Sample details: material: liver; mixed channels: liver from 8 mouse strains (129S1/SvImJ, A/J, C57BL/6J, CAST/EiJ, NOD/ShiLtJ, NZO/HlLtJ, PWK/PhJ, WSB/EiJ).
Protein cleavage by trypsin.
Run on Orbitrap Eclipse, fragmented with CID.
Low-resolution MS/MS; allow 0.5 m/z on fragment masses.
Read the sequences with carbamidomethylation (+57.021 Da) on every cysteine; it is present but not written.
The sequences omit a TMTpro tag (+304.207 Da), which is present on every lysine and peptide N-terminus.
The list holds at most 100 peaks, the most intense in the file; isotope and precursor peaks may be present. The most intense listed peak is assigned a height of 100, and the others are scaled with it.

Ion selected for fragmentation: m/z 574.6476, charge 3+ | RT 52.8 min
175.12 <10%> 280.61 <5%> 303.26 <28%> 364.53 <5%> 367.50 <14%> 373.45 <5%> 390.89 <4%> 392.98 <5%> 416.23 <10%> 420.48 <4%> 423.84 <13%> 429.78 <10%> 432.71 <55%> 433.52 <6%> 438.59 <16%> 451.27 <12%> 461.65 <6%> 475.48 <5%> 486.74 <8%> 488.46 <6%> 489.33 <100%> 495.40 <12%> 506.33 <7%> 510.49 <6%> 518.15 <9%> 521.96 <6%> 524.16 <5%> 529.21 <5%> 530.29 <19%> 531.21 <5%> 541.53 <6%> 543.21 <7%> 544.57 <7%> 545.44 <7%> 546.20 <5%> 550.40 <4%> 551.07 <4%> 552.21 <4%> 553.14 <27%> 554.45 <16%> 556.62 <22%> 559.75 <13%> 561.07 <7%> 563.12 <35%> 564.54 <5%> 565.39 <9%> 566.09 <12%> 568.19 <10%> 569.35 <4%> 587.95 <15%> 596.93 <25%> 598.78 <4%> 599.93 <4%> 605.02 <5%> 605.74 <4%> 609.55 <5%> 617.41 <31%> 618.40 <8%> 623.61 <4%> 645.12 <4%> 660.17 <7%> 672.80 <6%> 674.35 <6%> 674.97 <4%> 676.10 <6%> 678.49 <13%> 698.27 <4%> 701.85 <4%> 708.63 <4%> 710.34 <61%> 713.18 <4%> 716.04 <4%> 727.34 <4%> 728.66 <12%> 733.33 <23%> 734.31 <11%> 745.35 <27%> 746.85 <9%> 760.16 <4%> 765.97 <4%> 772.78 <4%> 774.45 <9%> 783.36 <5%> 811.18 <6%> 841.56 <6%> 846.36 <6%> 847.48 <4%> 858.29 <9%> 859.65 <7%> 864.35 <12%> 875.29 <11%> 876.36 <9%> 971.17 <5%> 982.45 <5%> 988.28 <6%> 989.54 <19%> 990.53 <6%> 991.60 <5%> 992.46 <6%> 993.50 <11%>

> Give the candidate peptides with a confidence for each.
SNVQMLQSNLQR
Posterior probability: 0.99

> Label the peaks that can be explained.
175.12  y1
303.26  y2
416.23  y3
429.78  y7^2
432.71  b5^2
489.33  b6^2
495.40  y8^2
506.33  b2
530.29  y4
531.21  y4 13C
559.75  y9^2
587.95  b8-H2O^2
596.93  b8^2
617.41  y5
618.40  y5 13C
710.34  b10^2
733.33  b4
734.31  b4 13C
745.35  y6
774.45  b11^2
858.29  y7
864.35  b5
989.54  y8
990.53  y8 13C

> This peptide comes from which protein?
C-type lectin domain family 4 member F (Clec4f, P70194), residues 348 to 359.

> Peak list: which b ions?
b2, b4, b5, b6, b8, b10 and b11.